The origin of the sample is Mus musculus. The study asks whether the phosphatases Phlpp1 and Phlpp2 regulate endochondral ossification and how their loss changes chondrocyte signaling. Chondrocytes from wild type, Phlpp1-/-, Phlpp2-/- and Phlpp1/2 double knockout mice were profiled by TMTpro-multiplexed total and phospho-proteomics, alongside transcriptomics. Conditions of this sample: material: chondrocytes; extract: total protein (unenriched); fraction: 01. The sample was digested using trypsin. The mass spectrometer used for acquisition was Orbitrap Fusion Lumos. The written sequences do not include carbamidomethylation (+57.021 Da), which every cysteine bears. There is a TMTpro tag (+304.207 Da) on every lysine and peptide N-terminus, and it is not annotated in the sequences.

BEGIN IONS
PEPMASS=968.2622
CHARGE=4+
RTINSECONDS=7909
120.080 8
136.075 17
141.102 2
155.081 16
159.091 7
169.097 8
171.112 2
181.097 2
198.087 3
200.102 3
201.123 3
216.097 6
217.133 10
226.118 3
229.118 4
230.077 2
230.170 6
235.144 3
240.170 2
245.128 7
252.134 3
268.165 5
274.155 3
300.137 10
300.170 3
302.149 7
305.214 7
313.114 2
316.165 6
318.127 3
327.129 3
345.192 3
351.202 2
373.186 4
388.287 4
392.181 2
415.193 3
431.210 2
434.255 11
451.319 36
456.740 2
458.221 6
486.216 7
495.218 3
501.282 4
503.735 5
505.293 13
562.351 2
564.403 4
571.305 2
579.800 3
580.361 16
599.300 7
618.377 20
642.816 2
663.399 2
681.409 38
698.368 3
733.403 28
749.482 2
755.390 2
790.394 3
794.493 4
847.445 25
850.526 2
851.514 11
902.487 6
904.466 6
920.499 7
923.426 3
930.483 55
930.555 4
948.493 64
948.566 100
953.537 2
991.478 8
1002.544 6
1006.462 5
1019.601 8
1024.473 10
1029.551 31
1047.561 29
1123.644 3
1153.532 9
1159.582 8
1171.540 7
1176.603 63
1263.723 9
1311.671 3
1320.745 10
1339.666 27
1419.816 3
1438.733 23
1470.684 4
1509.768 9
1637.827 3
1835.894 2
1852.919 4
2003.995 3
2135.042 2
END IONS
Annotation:
451.319  y_1 +K
580.361  y_2 +E
681.409  y_3 +T
794.493  y_4 +I
851.514  y_5 +G
948.566  y_6 +P
1019.601  y_7 +A
1263.723  y_9 +PF
1320.745  y_10 +G
1419.816  y_11 +V
434.255  b_1 +E
505.293  b_2 +A
618.377  b_3 +L
733.403  b_4 +D
847.445  b_5 +N
948.493  b_6 +T
1047.561  b_7 +V
1176.603  b_8 +E
1339.666  b_9 +Y
1438.733  b_10 +V
1509.768  b_11 +A
1637.827  b_12 +Q
1852.919  b_14 +NT
562.351  y_2-H2O
663.399  y_3-H2O
930.555  y_6-H2O
930.483  b_6-H2O
1029.551  b_7-H2O
1159.582  b_8-NH3
1835.894  b_14-NH3
2003.995  b_16-NH3
920.499  a_6
1311.671  a_9
141.102  int. PA-CO
155.081  int. GP
169.097  int. PA
171.112  int. VA
198.087  int. NT-H2O
200.102  int. AQ
201.123  int. TV
216.097  int. NT
217.133  int. PF-CO
226.118  int. APG
229.118  int. LD
230.077  int. DN
245.128  int. PF
268.165  int. PGI
300.137  int. PAM
300.170  int. WL
302.149  int. GPF
316.165  int. PFA
318.127  int. MW
373.186  int. GPFA
392.181  int. VEY
415.193  int. AQNT
431.210  int. MWL
486.216  int. PAMW
599.300  int. PAMWL
698.368  int. PAMWLV
120.080  imm F
136.075  imm Y
159.091  imm W
305.214  cleaved tag
Sequences that fit:
- EALDNTVEYVAQNTPAMWLVGPFAPGITEK 0.99
Modifications: only the fixed ones
Formula: C164[13C]14H275N37[15N]4O52S
Calculated monoisotopic mass: 3869.0207 Da
Precursor error: -0.2 ppm
Cleavages seen: 23 of 29
Residues whose order the peaks leave open: N13-T14, P15-L19, P22-F23